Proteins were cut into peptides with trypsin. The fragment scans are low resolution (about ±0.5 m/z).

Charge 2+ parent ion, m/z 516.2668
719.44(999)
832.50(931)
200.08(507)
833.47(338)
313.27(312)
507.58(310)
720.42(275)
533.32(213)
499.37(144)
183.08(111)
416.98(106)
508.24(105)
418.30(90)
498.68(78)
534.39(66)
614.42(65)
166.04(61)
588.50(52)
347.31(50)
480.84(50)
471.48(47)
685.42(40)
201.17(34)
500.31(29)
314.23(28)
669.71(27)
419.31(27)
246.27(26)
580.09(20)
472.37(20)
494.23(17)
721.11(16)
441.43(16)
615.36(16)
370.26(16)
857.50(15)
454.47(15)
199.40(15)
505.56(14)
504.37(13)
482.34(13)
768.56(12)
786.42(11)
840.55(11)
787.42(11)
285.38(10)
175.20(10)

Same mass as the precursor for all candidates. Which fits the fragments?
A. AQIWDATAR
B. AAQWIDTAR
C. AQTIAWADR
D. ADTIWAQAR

Best fit: A

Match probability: 99%
What each peak is:
mz,ion
175.20,y_1
246.27,y_2
347.31,y_3
418.30,y_4
533.32,y_5
719.44,y_6
832.50,y_7
416.98,y_7^2
480.84,y_8^2
200.08,b_2
313.27,b_3
499.37,b_4
614.42,b_5
685.42,b_6
786.42,b_7
857.50,b_8
183.08,b_2-17
507.58,precursor-18^2
508.24,precursor-17^2
419.31,y_4 M+1
500.31,b_4 M+1
534.39,y_5 M+1
615.36,b_5 M+1
720.42,y_6 M+1
833.47,y_7 M+1